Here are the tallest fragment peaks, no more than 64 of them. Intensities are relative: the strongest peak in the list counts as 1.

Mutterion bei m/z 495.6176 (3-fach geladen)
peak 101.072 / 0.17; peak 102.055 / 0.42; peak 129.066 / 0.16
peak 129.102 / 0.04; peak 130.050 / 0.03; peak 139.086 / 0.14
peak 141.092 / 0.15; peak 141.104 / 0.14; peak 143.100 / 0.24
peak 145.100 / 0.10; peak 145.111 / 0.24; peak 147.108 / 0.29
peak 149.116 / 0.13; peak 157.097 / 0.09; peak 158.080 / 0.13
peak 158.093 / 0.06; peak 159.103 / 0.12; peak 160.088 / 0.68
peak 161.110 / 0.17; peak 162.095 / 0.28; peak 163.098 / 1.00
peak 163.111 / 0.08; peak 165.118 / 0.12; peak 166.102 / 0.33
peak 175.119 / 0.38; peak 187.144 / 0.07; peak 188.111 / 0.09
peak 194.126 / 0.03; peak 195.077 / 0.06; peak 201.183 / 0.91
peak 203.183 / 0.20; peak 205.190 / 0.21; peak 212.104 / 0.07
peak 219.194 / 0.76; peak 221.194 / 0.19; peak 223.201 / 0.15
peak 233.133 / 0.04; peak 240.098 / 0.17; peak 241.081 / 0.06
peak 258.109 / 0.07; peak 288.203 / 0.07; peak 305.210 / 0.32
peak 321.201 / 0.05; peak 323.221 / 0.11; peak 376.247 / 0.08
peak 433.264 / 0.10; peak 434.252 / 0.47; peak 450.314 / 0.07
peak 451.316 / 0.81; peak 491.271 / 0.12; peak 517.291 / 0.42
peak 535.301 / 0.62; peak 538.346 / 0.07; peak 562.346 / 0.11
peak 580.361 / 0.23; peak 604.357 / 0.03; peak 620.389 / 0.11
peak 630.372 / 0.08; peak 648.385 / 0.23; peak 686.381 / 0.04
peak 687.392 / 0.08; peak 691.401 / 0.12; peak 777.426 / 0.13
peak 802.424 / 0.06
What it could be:
  [iTRAQ8plex]-ETIEQEK[iTRAQ8plex] (50%)
  [iTRAQ8plex]-ETLEQEK[iTRAQ8plex] (50%)
These differ only by I and L, which have the same mass.
Assignments (best match): 451.316 = y1, 580.361 = y2, 434.252 = b1, 535.301 = b2, 648.385 = b3, 777.426 = b4, 562.346 = y2-18, 517.291 = b2-18, 630.372 = b3-18, 620.389 = a3, 101.072 = immonium Q, 102.055 = immonium E, 305.210 = tag ion

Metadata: Sample source (organism): Acanthochromis polyacanthus. The sample: material: whole brain; time: juvenile, 5 weeks old; extract: protein, tryptic peptides, SCX fractionated; mixed channels: control and elevated CO2 (short-term, long-term, inter-generational) for sensitive and tolerant parental phenotypes. Digested with trypsin. The mass spectrometer was Q Exactive HF.